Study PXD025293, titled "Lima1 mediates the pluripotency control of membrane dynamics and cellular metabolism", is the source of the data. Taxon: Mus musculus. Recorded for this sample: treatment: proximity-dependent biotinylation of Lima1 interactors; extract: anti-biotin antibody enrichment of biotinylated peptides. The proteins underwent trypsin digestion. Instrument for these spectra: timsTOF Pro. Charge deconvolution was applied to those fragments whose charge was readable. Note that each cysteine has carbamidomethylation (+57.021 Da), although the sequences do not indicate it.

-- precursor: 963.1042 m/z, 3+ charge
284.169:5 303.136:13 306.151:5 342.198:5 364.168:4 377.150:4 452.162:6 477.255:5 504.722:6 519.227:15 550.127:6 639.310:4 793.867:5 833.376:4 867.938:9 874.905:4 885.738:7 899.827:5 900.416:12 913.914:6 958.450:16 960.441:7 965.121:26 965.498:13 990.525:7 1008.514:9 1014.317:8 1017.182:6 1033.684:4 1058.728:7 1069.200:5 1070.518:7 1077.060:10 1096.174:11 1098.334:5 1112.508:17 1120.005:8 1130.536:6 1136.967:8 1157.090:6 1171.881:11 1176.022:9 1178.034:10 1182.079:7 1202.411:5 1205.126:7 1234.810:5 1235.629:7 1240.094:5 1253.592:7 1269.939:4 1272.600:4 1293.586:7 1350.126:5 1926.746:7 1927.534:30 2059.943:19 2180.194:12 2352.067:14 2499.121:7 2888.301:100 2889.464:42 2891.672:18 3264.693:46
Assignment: (ac)-M(ox)LSFQYPDVYRDETSVQEYHGHK
Est. probability: 60%
Alternatives: none close
Neutral mass: 2886.291 Da
Labelled peaks:
284.17,y2
874.91,y14^2+
2059.94,y17
1176.02,y19^2+
833.38,y20^3+
303.14,b2
519.23,b4-H2O
1293.59,b21-H2O^2+